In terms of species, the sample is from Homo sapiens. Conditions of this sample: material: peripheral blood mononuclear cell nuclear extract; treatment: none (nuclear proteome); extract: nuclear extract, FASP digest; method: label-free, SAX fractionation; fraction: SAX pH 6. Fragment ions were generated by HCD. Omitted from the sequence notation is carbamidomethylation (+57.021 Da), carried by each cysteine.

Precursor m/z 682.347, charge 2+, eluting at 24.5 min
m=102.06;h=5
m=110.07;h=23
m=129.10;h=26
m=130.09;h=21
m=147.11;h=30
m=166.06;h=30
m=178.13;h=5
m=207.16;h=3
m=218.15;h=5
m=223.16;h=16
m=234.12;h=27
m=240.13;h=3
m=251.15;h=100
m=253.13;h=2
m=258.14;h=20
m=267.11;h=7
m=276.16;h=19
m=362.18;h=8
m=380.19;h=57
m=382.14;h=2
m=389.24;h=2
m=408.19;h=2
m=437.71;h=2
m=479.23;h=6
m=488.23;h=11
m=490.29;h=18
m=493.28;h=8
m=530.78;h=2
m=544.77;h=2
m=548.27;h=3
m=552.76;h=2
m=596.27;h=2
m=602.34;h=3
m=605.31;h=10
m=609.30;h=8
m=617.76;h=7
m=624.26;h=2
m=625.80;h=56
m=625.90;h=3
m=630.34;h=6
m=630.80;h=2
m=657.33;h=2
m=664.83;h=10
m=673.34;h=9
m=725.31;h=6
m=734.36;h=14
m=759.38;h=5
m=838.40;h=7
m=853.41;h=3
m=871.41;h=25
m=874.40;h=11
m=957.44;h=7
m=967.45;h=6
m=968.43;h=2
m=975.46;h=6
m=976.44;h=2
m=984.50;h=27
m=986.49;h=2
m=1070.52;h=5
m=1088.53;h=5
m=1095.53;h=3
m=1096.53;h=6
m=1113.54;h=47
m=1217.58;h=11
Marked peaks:
y1 +K 147.11
y2 +E 276.16
y3 +L 389.24
y4 +T 490.29
y5 +D 605.31
y6 +E 734.36
y7 +H 871.41
y8 +L 984.50
y9 +E 1113.54
y10 2+ +H 625.80
b2 +LH 251.15
b3 +E 380.19
b4 +L 493.28
b5 +H 630.34
b6 +E 759.38
b7 +D 874.40
b7 2+ 437.71
b8 +T 975.46
b8 2+ 488.23
b9 +L 1088.53
b9 2+ 544.77
b10 +E 1217.58
b10 2+ 609.30
y1-H2O 129.10
y1-NH3 130.09
y2-H2O 258.14
y7-H2O 853.41
y9-H2O 1095.53
y9-H2O 2+ 548.27
b3-H2O 362.18
b8-H2O 957.44
b8-H2O 2+ 479.23
b9-H2O 1070.52
a2 223.16
a5 602.34
precursor-H2O 2+ 673.34
internal HE 267.11
internal HED 382.14
immonium E 102.06
immonium H 110.07
Possible peptides:
#1 LHELHEDTLEK	0.99
Modifications: none; Monoisotopic mass: 1362.6779 Da; Protein's organism: Homo sapiens; Order not shown by the fragments: none